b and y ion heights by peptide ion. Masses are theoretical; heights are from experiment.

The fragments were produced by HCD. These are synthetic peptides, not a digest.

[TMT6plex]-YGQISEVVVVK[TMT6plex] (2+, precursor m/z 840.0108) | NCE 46
578.314, 100 = b3
907.472, 60 = b6
450.255, 55 = b2
376.276, 48 = y1
393.234, 46 = b1
778.430, 33 = b5
691.398, 31 = b4
475.344, 28 = y2
1006.541, 19 = b7
574.413, 16 = y3
673.481, 7 = y4
1105.609, 6 = b8
772.549, 2 = y5
1204.677, 1 = b9

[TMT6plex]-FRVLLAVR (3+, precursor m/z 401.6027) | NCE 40
175.119, 100 = y1
458.309, 40 = y4
345.224, 33 = y3
267.173, 28 = b2++
571.393, 26 = y5
373.250, 21 = b4++
429.792, 19 = b5++
377.239, 18 = b1
670.461, 17 = y6
274.187, 13 = y2
465.310, 11 = b6++
745.492, 8 = b4
316.708, 6 = b3++
858.576, 6 = b5
929.613, 3 = b6
413.785, 2 = y7++
533.340, 2 = b2
632.408, 2 = b3

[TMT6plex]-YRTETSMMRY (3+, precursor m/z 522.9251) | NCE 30
549.776, 100 = b7++
390.216, 71 = b4++
615.296, 62 = b8++
687.295, 58 = y5
788.343, 46 = y6
182.081, 45 = y1
275.171, 35 = b2++
600.263, 35 = y4
484.256, 34 = b6++
325.695, 12 = b3++
440.740, 11 = b5++
338.182, 9 = y2
393.234, 9 = b1
917.386, 8 = y7
1018.433, 6 = y8
344.151, 5 = y5++
394.675, 5 = y6++
587.771, 5 = y9++
1098.545, 5 = b7
300.635, 2 = y4++

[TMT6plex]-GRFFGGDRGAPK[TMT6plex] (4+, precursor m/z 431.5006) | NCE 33
493.783, 100 = y8++
473.328, 71 = y2
237.168, 42 = y2++
483.753, 34 = b7++
567.317, 32 = y9++
376.276, 29 = y1
379.248, 24 = y5++
222.150, 18 = b2++
374.872, 16 = b8+++
640.851, 15 = y10++
465.272, 14 = y7++
601.387, 12 = y4
417.558, 6 = b10+++
393.879, 3 = b9+++
449.909, 3 = b11+++
544.366, 3 = y3
287.192, 2 = b1
295.684, 2 = b3++
369.218, 2 = b4++
674.360, 2 = b11++

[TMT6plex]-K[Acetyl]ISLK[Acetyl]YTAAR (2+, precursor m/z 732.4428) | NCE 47
400.276, 100 = b1
175.119, 82 = y1
600.392, 46 = b3
513.360, 33 = b2
713.476, 21 = b4
246.156, 18 = y2
317.193, 11 = y3
883.581, 11 = b5
418.241, 8 = y4
581.304, 7 = y5
751.410, 5 = y6
951.526, 5 = y8
864.494, 3 = y7
1064.610, 3 = y9

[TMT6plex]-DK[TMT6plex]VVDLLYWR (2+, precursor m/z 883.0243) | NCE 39
750.430, 100 = y5
508.313, 56 = b5++
621.397, 51 = b7++
1015.619, 51 = b5
564.855, 49 = b6++
710.929, 48 = y9++
175.119, 37 = y1
702.929, 20 = b8++
702.455, 14 = b2
345.197, 12 = b1
801.523, 12 = b3
361.198, 10 = y2
1128.703, 9 = b6
1241.787, 9 = b7
524.262, 8 = y3
865.457, 7 = y6
900.592, 7 = b4
964.525, 7 = y7
1404.850, 6 = b8
637.346, 5 = y4
795.968, 4 = b9++
1063.594, 4 = y8
1420.851, 4 = y9
1590.930, 2 = b9

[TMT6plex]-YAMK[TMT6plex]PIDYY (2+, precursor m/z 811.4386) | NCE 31
639.370, 100 = b7++
476.788, 14 = b4++
720.902, 14 = b8++
581.857, 9 = b6++
393.234, 6 = b1
1229.644, 6 = y8
464.271, 5 = b2
595.311, 5 = b3
952.569, 5 = b4
1027.566, 4 = y6
670.308, 3 = y5
1158.607, 3 = y7
525.315, 1 = b5++

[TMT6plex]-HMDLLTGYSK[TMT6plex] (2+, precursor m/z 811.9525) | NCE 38
613.297, 100 = b3
367.229, 63 = b1
376.276, 50 = y1
784.440, 42 = y5
726.381, 37 = b4
683.393, 29 = y4
463.308, 25 = y2
1010.608, 22 = y7
839.465, 21 = b5
897.524, 20 = y6
498.270, 17 = b2
1256.676, 14 = y9
626.371, 11 = y3
1125.635, 10 = y8
997.534, 7 = b7
940.512, 6 = b6
1160.597, 5 = b8
499.271, 4 = b7++